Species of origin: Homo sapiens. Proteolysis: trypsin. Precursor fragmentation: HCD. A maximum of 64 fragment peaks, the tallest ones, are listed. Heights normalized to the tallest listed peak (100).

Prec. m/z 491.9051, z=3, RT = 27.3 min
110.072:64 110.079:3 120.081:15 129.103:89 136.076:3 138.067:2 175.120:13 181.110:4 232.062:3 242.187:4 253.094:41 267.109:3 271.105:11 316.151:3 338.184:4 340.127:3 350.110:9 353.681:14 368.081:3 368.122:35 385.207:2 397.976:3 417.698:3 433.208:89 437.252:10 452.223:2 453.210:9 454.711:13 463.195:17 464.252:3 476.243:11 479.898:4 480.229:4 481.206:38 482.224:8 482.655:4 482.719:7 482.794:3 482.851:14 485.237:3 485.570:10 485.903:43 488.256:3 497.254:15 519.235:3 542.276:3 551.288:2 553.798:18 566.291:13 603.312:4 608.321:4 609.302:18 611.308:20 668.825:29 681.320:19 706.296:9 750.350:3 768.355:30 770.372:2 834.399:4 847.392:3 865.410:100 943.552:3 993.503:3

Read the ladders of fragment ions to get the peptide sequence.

For the precursor at m/z 491.9051 in charge state 3+, the neutral mass is 1472.693 Da.

y series (read from the C-terminus; start 19.018, water plus a proton):
y1 175.120: +156.102 = R
y2 338.184: +163.064 = Y
y3 437.252: +99.068 = V
y4 566.291: +129.039 = E
y5 681.320: +115.029 = D
y6 768.355: +87.035 = S
y7 865.410: +97.055 = P
y8 993.503: +128.093 = K
What remains between the final y ion and the whole peptide (MH+)? 480.20 = residues not identified by this step

b series, read from the N-terminus, beginning at a proton (1.007):
b2 253.094: +252.087 = a mass that would fit D + H
b3 368.122: +115.028 = perhaps D
b4 481.206: +113.084 = L/I
b5 609.302: +128.096 = K

Result: <252.087><115.028>LKPSDEVYR, incomplete where a mass is shown. I and L are not distinguished.

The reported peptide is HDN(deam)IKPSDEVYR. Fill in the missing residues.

HD accounts for the 252.087 gap (calc. 252.086).
N(deam) accounts for the 115.028 gap (calc. 115.027).
Peptide mass: 1472.690 Da (calculated).

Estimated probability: 0.99
Annotation: 175.120 y1 | 338.184 y2 | 437.252 y3 | 566.291 y4 | 681.320 y5 | 768.355 y6 | 865.410 y7 | 433.208 y7^2 | 993.503 y8 | 497.254 y8^2 | 553.798 y9^2 | 611.308 y10^2 | 668.825 y11^2 | 253.094 b2 | 368.122 b3 | 481.206 b4 | 609.302 b5 | 353.681 b6^2 | 454.711 b8^2 | 519.235 b9^2 | 750.350 y6-H2O | 847.392 y7-H2O | 488.256 y8-H2O^2 | 350.110 b3-H2O | 463.195 b4-H2O | 340.127 a3 | 453.210 a4 | 485.903 precursor-H2O^3 | 242.187 internal IK | 110.072 imm. H | 136.076 imm. Y